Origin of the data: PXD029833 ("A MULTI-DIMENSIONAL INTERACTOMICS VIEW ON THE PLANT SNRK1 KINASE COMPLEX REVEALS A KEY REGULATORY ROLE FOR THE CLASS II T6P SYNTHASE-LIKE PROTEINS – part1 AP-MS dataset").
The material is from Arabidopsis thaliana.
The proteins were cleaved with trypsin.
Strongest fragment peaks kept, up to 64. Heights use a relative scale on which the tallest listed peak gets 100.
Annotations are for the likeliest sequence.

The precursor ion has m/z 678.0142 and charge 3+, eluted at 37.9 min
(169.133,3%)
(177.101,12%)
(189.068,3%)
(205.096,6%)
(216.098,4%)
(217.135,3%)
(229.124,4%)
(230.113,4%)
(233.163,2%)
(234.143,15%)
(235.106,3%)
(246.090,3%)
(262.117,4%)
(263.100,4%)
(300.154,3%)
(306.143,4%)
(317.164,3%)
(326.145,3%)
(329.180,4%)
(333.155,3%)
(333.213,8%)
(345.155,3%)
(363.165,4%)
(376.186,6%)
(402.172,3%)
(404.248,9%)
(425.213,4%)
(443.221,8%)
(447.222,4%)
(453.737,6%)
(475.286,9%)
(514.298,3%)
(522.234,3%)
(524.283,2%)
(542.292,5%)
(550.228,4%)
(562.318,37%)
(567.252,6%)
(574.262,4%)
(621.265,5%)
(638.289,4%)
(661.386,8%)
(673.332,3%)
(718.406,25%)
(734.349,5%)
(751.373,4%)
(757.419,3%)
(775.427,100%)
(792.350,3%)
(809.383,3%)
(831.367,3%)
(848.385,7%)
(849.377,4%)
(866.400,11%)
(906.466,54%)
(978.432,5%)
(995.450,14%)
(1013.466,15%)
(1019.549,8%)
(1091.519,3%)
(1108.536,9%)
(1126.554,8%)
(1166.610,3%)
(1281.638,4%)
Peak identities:
234.143  y2 +SK
333.213  y3 +V
404.248  y4 +A
475.286  y5 +A
562.318  y6 +S
661.386  y7 +V
718.406  y8 +G
775.427  y9 +G
906.466  y10 +M
453.737  y10²⁺
1019.549  y11 +L
1166.610  y12 +F
1281.638  y13 +D
205.096  b2 +GF
306.143  b3 +T
567.252  b5 +NF
638.289  b6 +A
751.373  b7 +L
866.400  b8 +D
1013.466  b9 +F
1126.554  b10 +L
757.419  y9-H2O
402.172  b4-H2O
550.228  b5-NH3
621.265  b6-NH3
734.349  b7-NH3
848.385  b8-H2O
849.377  b8-NH3
995.450  b9-H2O
1108.536  b10-H2O
177.101  a2
189.068  internal MG
216.098  internal TN
230.113  internal SAA
235.106  internal DF-CO
246.090  internal MGG
262.117  internal NF
263.100  internal DF
300.154  internal ALD
329.180  internal VSAA
333.155  internal NFA
345.155  internal MGGV
363.165  internal FTN
376.186  internal LDF
447.222  internal FALD
Leading candidate: GFTNFALDFLMGGVSAAVSK
Estimated probability: 99%
Chemical formula: C93H142N22O27S
Theoretical neutral mass: 2031.0135 Da
Error: +3.6 ppm
Explained intensity: 87%
Bond coverage: 16 of 19